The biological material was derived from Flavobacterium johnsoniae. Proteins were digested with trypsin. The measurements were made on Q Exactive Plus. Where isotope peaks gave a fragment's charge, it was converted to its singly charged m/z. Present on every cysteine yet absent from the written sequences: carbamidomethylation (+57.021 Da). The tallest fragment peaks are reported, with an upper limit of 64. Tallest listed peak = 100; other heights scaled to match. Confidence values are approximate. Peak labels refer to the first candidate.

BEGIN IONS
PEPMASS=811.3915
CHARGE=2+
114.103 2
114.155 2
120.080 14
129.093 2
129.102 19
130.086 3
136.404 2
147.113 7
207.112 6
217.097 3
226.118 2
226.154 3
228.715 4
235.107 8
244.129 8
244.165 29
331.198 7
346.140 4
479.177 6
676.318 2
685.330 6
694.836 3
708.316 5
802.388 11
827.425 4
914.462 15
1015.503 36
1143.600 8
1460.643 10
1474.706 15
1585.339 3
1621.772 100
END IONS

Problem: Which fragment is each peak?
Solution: {"y1 +K": 147.113, "y2 +P": 244.165, "y3 +S": 331.198, "y7": 827.425, "y8 +S": 914.462, "y9 +T": 1015.503, "y10 +K": 1143.600, "y13 +SED": 1474.706, "b2 +FS": 235.107, "b4 +ED": 479.177, "b6 +KT": 708.316, "y1-H2O": 129.102, "y1-NH3": 130.086, "y2-H2O": 226.154, "y12-H2O^2": 685.330, "b2-H2O": 217.097, "b3-H2O": 346.140, "a2": 207.112, "parent-H2O^2": 802.388, "parent": 1621.772, "int DK": 244.129, "immonium F": 120.080}

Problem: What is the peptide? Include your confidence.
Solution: FSEDKTSTFTFSPK
Conf.: confident, 99%

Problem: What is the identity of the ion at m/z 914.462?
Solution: m/z: 914.462 | Ion: y8 | Description: the last 8 residues (STFTFSPK), charge 1+

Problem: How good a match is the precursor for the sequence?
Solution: That is an error of +0.8 ppm, since the calculated m/z is 811.3909.